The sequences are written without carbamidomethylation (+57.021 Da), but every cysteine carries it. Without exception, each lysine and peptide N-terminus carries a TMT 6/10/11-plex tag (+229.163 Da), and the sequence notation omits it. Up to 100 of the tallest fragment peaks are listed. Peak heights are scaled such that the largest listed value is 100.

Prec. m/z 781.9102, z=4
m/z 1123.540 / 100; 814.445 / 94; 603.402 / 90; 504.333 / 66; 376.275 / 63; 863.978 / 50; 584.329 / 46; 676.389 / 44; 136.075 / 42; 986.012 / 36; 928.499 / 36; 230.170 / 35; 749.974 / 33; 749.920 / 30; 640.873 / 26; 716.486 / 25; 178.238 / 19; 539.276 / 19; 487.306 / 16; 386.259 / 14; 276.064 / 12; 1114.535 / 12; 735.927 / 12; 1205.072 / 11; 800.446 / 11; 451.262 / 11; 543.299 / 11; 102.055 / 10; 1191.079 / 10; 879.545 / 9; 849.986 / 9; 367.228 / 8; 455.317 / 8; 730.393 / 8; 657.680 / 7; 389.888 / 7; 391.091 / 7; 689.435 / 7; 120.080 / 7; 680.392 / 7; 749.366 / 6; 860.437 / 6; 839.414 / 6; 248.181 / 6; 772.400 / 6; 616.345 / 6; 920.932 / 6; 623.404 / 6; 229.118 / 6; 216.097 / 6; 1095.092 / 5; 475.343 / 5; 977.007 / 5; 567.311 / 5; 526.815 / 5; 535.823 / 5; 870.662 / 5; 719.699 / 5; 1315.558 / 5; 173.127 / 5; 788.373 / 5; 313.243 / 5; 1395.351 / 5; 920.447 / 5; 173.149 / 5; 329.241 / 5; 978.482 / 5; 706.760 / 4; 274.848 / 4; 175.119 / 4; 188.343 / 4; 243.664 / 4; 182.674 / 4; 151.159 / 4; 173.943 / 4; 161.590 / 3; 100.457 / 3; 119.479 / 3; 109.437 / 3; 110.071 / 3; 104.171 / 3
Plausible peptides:
1) HGDGVKDIAFEVEDCDYIVQK, very strong, 99%
PTMs: only the fixed ones; Chemical formula: C130[13C]12H221N30[15N]3O43S; Calculated mass: 3123.6155 Da; Bonds covered: 16 of 20; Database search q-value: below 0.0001; Protein's organism: Felis catus; Observed mass: 3123.612 Da; Residues the ladder does not order: G2-D3, G4-K6, C15-D16
Assignments:
102.055	imm. E
110.071	imm. H
120.080	imm. F
136.075	imm. Y
229.118	int(DI)
230.170	cleaved tag
276.064	int(DC)
367.228	b(1)
376.275	y(1)
389.888	b(7)+++
391.091	int(DCD)
451.262	b(9)+++
487.306	y(2)-NH3
504.333	y(2)
526.815	b(6)++
539.276	b(3)
543.299	b(11)+++
584.329	b(7)++
603.402	y(3)
640.873	b(8)++
657.680	b(14)+++
676.389	b(9)++
716.486	y(4)
749.920	b(10)++
814.445	b(11)++
863.978	b(12)++
879.545	y(5)
928.499	b(13)++
977.007	b(14)-H2O++
986.012	b(14)++
1114.535	b(16)-H2O++
1123.540	b(16)++
1205.072	b(17)++

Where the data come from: Species of origin: Felis catus. Sample details: material: kidney cortex. Protein cleavage by trypsin. The peptides were measured on Orbitrap Fusion Lumos.